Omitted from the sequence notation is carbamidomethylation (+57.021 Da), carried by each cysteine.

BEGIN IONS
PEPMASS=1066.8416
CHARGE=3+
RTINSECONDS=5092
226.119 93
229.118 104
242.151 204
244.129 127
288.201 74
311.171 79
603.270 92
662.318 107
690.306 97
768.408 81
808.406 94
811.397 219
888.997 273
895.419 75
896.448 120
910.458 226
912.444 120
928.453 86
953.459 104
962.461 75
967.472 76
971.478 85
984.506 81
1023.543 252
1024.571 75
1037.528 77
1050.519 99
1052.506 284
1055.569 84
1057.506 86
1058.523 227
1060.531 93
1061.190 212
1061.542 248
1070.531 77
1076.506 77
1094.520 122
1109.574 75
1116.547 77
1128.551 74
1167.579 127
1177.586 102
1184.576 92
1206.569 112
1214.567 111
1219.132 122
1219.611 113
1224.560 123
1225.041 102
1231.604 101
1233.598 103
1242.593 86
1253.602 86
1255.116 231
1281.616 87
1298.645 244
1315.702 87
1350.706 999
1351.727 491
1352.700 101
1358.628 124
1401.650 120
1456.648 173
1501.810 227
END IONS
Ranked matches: {"[Carbamyl]-FGAFHSPALEDADFDGKPMVLVAGQYSTGK": 0.90}
Modified residues: carbamylation on the N-terminus
Calculated monoisotopic mass: 3197.5128 Da
Backbone bonds with an ion: 9 of 29
Taxon: Homo sapiens
Measured neutral mass: 3197.503 Da
Residues whose order the peaks leave open: F1-H5, A8-L9, E10-D15, G16-K17, P18-V20, A23-K30
Assignments: 603.270 [b5] | 690.306 [b6] | 768.408 [y15++] | 811.397 [y8] | 910.458 [y9] | 953.459 [b9-H2O] | 971.478 [b9] | 1023.543 [y10] | 1061.190 [precursor-NH3+++] | 1206.569 [y23++] | 1255.116 [y24++] | 1298.645 [y25++] | 1350.706 [y13] | 1358.628 [y26-NH3++]

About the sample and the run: The sample under study is from Homo sapiens. Sample details: material: lung tissue; clinical group: lung adenocarcinoma tumor; method: nanoLC-MS/MS, Q Exactive Plus, data-dependent, label-free. Enzyme: trypsin. Fragmentation by HCD.